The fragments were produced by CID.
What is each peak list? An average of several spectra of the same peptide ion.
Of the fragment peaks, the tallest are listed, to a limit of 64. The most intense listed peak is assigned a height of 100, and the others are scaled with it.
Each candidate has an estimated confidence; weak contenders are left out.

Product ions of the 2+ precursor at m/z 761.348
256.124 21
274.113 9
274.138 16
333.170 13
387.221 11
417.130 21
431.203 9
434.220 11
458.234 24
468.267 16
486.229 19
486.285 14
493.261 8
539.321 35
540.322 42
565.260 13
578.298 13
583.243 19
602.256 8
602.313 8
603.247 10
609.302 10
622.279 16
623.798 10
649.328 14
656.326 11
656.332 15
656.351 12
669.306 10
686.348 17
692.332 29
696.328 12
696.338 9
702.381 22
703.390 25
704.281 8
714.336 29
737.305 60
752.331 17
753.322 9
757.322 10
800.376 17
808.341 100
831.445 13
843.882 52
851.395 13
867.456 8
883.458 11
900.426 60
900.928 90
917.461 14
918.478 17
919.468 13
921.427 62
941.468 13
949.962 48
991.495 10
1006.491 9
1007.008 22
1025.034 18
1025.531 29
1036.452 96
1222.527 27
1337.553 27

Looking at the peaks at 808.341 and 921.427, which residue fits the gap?
Spacing 113.086 -> leucine or isoleucine (L/I), residue mass 113.084.

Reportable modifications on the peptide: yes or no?
No, there is none to report.

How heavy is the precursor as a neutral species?
1520.681 Da, i.e. (m/z − 1.00728) × 2.

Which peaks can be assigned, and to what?
333.170: y3 +ADK; 434.220: y4 +T; 565.260: y5 +M; 622.279: y6 +G; 737.305: y7 +D; 808.341: y8 +A; 921.427: y9 +L; 1036.452: y10 +D; 1222.527: y11 +W; 1337.553: y12 +D; 486.229: b4; 714.336: b6 +DL; 583.243: b5-H2O; 696.328: b6-H2O; 458.234: a4; 686.348: a6; 752.331: prec-H2O++; 417.130: int. DWD

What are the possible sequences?
ALDWDLADGMTADK
Reliability: 0.99

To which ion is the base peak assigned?
Peak m/z 808.341 -> y8: the last 8 residues (ADGMTADK), charge 1+.

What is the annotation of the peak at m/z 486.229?
The m/z 486.229 peak is b4, meaning the first 4 residues (ALDW), charge 1+.